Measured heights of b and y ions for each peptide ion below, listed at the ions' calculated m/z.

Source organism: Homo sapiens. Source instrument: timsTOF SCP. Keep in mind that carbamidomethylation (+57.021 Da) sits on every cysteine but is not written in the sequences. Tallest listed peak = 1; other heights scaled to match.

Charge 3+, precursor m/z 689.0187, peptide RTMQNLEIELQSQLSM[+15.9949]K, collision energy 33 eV
372.695 0.78 b6^2
381.180 0.81 y3
437.216 1.00 b7^2
517.255 0.22 b4
631.298 0.67 b5
709.355 0.66 y6
744.382 0.45 b6
873.425 0.41 b7

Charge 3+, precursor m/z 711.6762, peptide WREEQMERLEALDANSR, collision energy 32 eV
262.151 0.59 y2
343.188 0.61 b2
447.231 0.71 y4
562.258 0.39 y5
572.807 0.66 y10^2
573.261 0.65 b8^2
601.273 0.68 b4
675.342 0.41 y6
694.325 1.00 b10^2
702.849 0.80 y12^2
729.331 0.81 b5
746.379 0.43 y7
831.399 0.51 y14^2
860.372 0.39 b6
875.422 0.38 y8
895.921 0.56 y15^2
979.955 0.74 b16^2
988.506 0.41 y9

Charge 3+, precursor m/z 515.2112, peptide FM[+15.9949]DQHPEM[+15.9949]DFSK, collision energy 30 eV
234.145 0.47 y2
295.111 0.71 b2
338.131 0.48 b5^2
381.213 0.41 y3
410.138 0.30 b3
435.189 0.60 y7^2
496.240 0.52 y4
503.719 0.60 y8^2
538.197 0.29 b4
567.748 0.46 y9^2
582.210 0.53 b9^2
625.261 1.00 y10^2
643.276 0.41 y5
675.255 0.27 b5
698.779 0.45 y11^2
772.308 0.39 b6
772.318 0.31 y6
869.371 0.37 y7
1006.430 0.23 y8
1163.413 0.19 b9
1249.515 0.30 y10

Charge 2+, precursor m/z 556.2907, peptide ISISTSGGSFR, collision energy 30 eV
314.207 0.38 b3
322.187 0.32 y2
401.239 0.35 b4
409.219 0.32 y3
466.241 0.33 y4
502.287 0.23 b5
523.262 0.57 y5
610.294 0.73 y6
711.342 0.39 y7
798.374 1.00 y8
911.458 0.59 y9
998.490 0.29 y10

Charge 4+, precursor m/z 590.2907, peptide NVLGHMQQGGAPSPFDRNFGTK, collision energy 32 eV
327.203 0.28 b3
452.250 0.43 y4
521.283 0.64 b5
541.275 0.77 y9^2
566.293 0.48 y5
584.791 0.64 y10^2
633.317 1.00 y11^2
697.347 0.64 y13^2
725.857 0.54 y14^2
761.367 0.38 b15^2
780.382 0.36 b7
789.887 0.64 y15^2
853.916 0.06 y16^2
919.436 0.40 y17^2
965.462 0.40 b9
1081.542 0.58 y9
1168.575 0.28 y10
1265.627 0.23 y11
1450.707 0.41 y14

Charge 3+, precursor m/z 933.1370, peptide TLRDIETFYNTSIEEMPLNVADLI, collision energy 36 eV
245.186 0.62 y2
360.213 0.49 y3
431.250 0.56 y4
530.318 0.58 y5
570.290 0.57 b9^2
599.351 0.40 b5
721.352 1.00 b12^2
728.394 0.42 b6
777.894 0.75 b13^2
829.441 0.33 b7
854.498 0.63 y8
906.936 0.73 b15^2
972.456 0.64 b16^2
976.510 0.42 b8
985.539 0.38 y9
1020.983 0.52 b17^2
1139.573 0.35 b9
1243.624 0.44 y11
1277.113 0.62 b22^2

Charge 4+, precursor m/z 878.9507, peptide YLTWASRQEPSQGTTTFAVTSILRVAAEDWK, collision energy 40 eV
277.155 0.74 b2
333.192 1.00 y2
378.202 0.78 b3
448.219 0.37 y3
503.759 0.84 b8^2
564.282 0.98 b4
568.280 0.64 b9^2
635.319 0.54 b5
648.299 0.30 y5
660.323 0.63 b11^2
694.880 0.63 y12^2
719.336 0.52 y6
722.351 0.75 b6
744.414 0.66 y13^2
752.863 0.18 b13^2
779.933 0.71 y14^2
853.467 0.58 y15^2
878.452 0.45 b7
903.991 0.25 y16^2
1005.039 0.76 y18^2
1033.549 0.34 y19^2
1135.553 0.54 b9

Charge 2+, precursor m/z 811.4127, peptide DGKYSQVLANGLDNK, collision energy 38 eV
376.183 1.00 y3
464.214 0.72 b4
660.331 0.75 y6
731.368 0.16 y7
844.452 0.40 y8
962.494 0.70 b9
1071.579 0.56 y10
1158.611 0.61 y11

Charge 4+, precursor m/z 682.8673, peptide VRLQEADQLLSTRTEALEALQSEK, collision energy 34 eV
249.163 0.50 b4^2
276.155 0.46 y2
313.685 1.00 b5^2
363.187 0.32 y3
369.261 0.25 b3
402.709 0.43 y7^2
406.717 0.28 b7^2
470.746 0.27 b8^2
491.246 0.44 y4
497.319 0.39 b4
527.288 0.43 b9^2
559.290 0.25 y10^2
604.330 0.53 y5
626.362 0.17 b5
675.367 0.39 y6
687.865 0.62 y12^2
697.399 0.28 b6
738.389 0.38 y13^2
781.905 0.55 y14^2
804.410 0.16 y7
812.426 0.35 b7
838.447 0.44 y15^2
894.989 0.46 y16^2
906.484 0.23 b16^2
940.485 0.33 b8
959.018 0.31 y17^2
1027.547 0.53 b18^2
1053.569 0.34 b9

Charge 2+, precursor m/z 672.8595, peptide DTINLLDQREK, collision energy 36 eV
330.166 0.19 b3
432.257 0.57 y3
444.209 0.62 b4
557.293 0.16 b5
560.315 0.57 y4
670.377 0.35 b6
675.342 0.86 y5
785.404 0.36 b7
788.426 1.00 y6
901.510 0.54 y7
1015.553 0.38 y8

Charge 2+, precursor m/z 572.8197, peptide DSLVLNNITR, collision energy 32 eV
276.167 0.35 y2
316.150 0.41 b3
389.251 0.22 y3
415.219 0.43 b4
503.294 0.31 y4
528.303 0.33 b5
617.337 0.32 y5
730.421 1.00 y6
829.489 0.54 y7
942.573 0.37 y8

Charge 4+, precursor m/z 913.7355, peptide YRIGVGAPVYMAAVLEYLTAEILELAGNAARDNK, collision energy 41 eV
532.284 0.48 y4
589.346 1.00 b5
603.321 0.50 y5
604.318 0.36 b11^2
639.837 0.84 b12^2
674.358 0.36 y6
675.355 0.71 b13^2
717.404 0.19 b7
724.890 0.70 b14^2
792.921 0.95 y15^2
843.444 0.91 y16^2
845.422 0.66 y8
845.953 0.24 b16^2
913.525 0.45 b9
916.460 0.70 y9
981.518 0.56 y18^2
984.027 0.31 b18^2
1046.039 0.67 y19^2
1076.589 0.49 b10
1102.582 0.72 y20^2
1448.772 0.54 b14

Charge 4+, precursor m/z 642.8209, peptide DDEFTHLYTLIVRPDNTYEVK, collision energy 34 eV
360.104 0.71 b3
375.224 0.35 y3
610.817 0.43 y10^2
667.359 1.00 y11^2
723.901 0.60 y12^2
774.425 0.75 y13^2
855.957 0.81 y14^2
858.363 0.36 b7
912.499 0.56 y15^2
981.028 0.49 y16^2
1021.426 0.17 b8
1220.627 0.30 y10

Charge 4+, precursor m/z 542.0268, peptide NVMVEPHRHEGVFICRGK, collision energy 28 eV
345.159 0.36 b3
390.713 0.58 y6^2
520.266 0.38 y4
601.809 0.47 y10^2
633.350 0.27 y5
643.807 0.57 b11^2
679.859 0.43 y11^2
748.389 0.56 y12^2
766.875 0.54 b13^2
780.419 0.50 y6
796.915 1.00 y13^2
861.436 0.79 y14^2
879.487 0.44 y7
936.508 0.32 y8
1065.551 0.35 y9